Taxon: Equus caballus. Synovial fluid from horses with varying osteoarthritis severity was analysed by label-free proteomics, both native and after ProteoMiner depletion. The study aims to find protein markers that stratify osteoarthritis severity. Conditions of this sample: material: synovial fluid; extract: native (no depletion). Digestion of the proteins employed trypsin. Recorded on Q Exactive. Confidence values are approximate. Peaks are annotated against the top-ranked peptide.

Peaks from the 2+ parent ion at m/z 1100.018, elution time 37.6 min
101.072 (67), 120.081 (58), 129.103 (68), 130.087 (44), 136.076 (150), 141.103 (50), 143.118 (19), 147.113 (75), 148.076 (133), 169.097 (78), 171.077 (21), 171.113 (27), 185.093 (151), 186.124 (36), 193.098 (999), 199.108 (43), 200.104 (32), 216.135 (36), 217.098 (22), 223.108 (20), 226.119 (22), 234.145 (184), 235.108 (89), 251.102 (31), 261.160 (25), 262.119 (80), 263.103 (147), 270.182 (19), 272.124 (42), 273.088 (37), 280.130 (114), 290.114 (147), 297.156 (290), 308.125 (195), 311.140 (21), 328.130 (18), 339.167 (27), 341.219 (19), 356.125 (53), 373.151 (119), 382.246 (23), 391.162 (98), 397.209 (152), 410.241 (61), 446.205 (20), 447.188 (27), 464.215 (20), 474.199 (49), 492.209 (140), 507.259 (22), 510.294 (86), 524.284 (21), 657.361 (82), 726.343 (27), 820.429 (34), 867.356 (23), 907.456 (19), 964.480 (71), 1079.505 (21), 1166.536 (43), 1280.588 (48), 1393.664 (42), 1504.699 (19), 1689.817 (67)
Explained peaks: y1 +K 147.113, y2 +S 234.145, y3 +Y 397.209, y4 +L 510.294, y5 +F 657.361, y6 +Y 820.429, y7 +S 907.456, y8 +G 964.480, y9 +D 1079.505, y10 +S 1166.536, y11 +N 1280.588, y12 +L 1393.664, y15 +PAQ 1689.817, b2 +(+57.02)-YS 308.125, y1-H2O 129.103, y1-NH3 130.087, y2-H2O 216.135, y13-NH3 1504.699, b2-H2O 290.114, b3-H2O 391.162, b4-H2O 492.209, a1 193.098, a2 280.130, internal PA-CO 141.103, internal PA 169.097, internal TP-CO 171.113, internal TP 199.108, internal AQ 200.104, internal SY-CO 223.108, internal SY 251.102, internal FL 261.160, internal PAQ 297.156, internal YF 311.140, internal PAQL 410.241, internal PAQLN 524.284, imm Q 101.072, imm F 120.081, imm Y 136.076
ID: (+57.02)-YSTTPAQLNSDGSYFLYSK
Estimated confidence: 0.70
Other candidates: anything else - 0.30